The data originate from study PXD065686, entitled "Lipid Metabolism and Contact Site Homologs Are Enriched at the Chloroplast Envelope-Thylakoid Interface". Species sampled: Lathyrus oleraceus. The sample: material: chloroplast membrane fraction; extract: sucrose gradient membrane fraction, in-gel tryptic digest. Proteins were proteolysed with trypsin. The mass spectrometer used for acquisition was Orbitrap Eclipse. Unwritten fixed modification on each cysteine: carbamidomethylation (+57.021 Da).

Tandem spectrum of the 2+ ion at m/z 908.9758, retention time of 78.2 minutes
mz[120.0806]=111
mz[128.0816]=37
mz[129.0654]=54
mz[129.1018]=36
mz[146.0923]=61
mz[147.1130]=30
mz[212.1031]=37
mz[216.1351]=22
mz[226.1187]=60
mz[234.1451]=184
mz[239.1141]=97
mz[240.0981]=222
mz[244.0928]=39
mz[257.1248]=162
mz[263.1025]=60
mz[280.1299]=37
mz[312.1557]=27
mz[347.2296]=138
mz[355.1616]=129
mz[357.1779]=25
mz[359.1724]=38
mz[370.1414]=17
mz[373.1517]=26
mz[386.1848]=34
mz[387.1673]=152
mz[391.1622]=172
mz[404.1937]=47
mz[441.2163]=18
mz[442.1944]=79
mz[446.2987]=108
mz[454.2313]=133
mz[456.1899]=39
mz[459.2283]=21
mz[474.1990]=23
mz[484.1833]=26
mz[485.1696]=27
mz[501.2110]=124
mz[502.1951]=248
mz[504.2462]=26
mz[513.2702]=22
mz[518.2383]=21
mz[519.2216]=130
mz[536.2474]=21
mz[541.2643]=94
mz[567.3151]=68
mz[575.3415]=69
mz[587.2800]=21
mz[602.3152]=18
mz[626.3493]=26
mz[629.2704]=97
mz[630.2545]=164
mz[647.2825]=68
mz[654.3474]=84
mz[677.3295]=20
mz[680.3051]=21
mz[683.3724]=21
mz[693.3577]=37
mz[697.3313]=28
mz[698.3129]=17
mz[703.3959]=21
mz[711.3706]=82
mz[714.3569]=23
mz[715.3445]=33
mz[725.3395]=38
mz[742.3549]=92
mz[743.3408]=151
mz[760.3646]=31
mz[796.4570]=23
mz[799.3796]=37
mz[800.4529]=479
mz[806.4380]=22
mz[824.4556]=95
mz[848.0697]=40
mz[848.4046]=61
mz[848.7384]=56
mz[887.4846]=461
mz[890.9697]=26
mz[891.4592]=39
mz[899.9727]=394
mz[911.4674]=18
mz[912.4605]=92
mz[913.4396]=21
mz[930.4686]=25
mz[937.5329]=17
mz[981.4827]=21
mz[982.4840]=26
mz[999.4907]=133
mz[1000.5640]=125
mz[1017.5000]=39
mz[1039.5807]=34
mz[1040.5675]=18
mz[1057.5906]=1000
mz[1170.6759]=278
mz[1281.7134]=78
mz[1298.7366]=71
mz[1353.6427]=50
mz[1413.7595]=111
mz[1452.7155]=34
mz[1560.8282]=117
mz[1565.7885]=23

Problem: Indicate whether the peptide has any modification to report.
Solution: No, none to report.

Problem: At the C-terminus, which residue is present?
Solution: Lysine [K].

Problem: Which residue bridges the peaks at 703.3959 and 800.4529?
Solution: The residue matching the gap of 97.0570 is proline (P), residue mass 97.0528.

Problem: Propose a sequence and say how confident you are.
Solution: QQFDQIGLSPQEVISK
Chance of being right: 0.99

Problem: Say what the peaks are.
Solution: immonium F 120.0806, y1-H2O 129.1018, y1 147.1130, y2-H2O 216.1351, internal PQ 226.1187, y2 234.1451, b2-H2O 239.1141, b2-NH3 240.0981, internal DQ 244.0928, b2 257.1248, internal FD 263.1025, y3 347.2296, internal PQE 355.1616, internal DQI 357.1779, b3-H2O 386.1848, b3-NH3 387.1673, internal QFD 391.1622, b3 404.1937, internal SPQE 442.1944, y4 446.2987, internal PQEV 454.2313, b4-H2O 501.2110, b4-NH3 502.1951, internal FDQI 504.2462, b4 519.2216, internal PQEVI 567.3151, y5 575.3415, b5-H2O 629.2704, b5-NH3 630.2545, b5 647.2825, internal PQEVIS 654.3474, y6 703.3959, b6-H2O 742.3549, b6-NH3 743.3408, b6 760.3646, b7-H2O 799.3796, y7 800.4529, y8 887.4846, p-H2O++ 899.9727, b8-H2O 912.4605, b8-NH3 913.4396, b8 930.4686, b9-H2O 999.4907, y9 1000.5640, b9 1017.5000, y10-H2O 1039.5807, y10-NH3 1040.5675, y10 1057.5906, y11 1170.6759, y12-NH3 1281.7134, y12 1298.7366, b12-H2O 1353.6427, y13 1413.7595, b13-H2O 1452.7155, y14 1560.8282, b14-H2O 1565.7885

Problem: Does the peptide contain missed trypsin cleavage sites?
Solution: No site was missed.

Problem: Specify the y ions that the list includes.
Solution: y1, y2, y3, y4, y5, y6, y7, y8, y9, y10, y11, y12, y13 and y14.

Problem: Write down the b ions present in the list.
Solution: b2, b3, b4, b5, b6, b8 and b9.

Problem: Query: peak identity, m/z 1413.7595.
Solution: The signal at m/z 1413.7595 corresponds to y13, namely the last 13 residues (DQIGLSPQEVISK), charge 1+.